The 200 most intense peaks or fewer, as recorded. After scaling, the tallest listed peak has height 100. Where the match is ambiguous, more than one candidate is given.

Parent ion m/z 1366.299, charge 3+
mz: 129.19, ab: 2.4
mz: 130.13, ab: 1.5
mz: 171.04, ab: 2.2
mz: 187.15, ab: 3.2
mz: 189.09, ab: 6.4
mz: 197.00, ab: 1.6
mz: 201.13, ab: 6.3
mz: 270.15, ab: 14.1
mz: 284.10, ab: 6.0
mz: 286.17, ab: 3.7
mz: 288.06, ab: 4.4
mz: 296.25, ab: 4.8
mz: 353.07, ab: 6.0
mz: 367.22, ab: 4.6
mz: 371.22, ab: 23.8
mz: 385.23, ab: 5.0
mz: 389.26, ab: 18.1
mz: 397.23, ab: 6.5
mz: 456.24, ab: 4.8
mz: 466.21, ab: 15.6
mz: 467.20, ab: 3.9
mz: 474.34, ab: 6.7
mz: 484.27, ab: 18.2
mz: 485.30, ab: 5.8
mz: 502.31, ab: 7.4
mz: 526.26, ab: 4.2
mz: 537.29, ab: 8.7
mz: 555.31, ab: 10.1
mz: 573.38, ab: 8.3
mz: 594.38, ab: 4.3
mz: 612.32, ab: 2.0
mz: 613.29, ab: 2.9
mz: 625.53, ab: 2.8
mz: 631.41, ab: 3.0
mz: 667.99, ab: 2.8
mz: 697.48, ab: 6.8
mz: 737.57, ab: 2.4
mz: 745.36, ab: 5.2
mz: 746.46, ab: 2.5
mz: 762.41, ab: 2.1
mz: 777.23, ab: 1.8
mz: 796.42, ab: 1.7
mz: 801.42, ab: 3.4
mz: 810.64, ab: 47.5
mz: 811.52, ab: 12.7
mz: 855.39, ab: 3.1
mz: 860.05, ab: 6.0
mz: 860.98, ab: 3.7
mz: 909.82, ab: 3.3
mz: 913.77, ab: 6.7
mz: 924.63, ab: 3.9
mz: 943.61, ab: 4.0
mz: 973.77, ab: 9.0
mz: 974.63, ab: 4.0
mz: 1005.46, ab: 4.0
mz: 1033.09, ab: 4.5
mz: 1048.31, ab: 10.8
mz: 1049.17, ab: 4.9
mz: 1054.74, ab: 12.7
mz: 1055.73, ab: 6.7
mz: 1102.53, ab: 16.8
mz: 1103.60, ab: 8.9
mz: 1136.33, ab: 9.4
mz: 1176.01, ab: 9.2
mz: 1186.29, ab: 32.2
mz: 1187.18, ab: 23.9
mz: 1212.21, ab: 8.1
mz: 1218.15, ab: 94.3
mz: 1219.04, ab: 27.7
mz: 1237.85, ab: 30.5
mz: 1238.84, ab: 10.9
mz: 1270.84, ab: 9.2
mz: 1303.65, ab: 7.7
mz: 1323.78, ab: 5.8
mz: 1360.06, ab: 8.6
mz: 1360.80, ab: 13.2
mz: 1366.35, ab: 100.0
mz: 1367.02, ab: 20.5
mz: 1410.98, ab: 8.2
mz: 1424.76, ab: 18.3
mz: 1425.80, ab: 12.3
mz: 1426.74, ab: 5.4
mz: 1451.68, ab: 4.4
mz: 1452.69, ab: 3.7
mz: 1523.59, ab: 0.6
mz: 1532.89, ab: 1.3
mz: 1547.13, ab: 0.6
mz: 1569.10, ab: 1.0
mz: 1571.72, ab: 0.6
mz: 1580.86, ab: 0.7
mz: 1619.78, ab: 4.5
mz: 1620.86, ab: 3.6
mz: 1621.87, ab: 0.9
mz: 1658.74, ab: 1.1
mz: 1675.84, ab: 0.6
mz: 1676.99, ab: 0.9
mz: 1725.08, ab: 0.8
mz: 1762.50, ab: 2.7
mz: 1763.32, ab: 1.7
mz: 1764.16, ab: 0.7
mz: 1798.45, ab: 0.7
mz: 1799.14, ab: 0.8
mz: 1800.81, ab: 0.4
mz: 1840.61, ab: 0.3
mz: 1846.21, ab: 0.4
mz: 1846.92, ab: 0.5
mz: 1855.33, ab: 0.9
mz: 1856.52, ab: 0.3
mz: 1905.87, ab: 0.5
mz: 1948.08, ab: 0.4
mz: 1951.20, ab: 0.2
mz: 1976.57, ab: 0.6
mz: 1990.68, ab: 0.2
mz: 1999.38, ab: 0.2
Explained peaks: 129.19 = y(1)-18 | 171.04 = b(2)-18 | 189.09 = b(2) | 270.15 = b(3)-18 | 288.06 = b(3) | 371.22 = b(4)-18 | 389.26 = b(4) | 397.23 = y(3) | 474.34 = a(5) | 484.27 = b(5)-18 | 485.30 = b(5)-18 isotope | 502.31 = b(5) | 526.26 = y(4) | 555.31 = b(6)-18 | 573.38 = b(6) | 612.32 = b(7)-18 | 625.53 = y(10)^2 | 697.48 = y(12)^2 | 745.36 = b(8) | 746.46 = b(8) isotope | 810.64 = y(14)^2 | 860.05 = y(15)^2 | 1005.46 = y(8) | 1102.53 = y(9) | 1103.60 = y(9) isotope | 1237.85 = y(22)^2 | 1303.65 = y(37)^3 | 1323.78 = y(24)^2 | 1360.06 = prec-18^3 | 1410.98 = y(26)^2 | 1619.78 = y(14) | 1620.86 = y(14) isotope | 1762.50 = y(33)^2
Best hit: STVTLAGDSEAEDCAGDWRADVGAVPEGSFPSTYKEHLK isolated at M+1 - favoured, 80%
Measured neutral mass: 4095.875 Da (M+1 peak)

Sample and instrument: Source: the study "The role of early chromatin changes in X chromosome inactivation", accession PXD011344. Source species: Mus musculus. The peptides result from digestion with trypsin. Spectra were acquired by HCD fragmentation; the instrument was Orbitrap Fusion. MS2 resolution: low (0.5 m/z tolerance).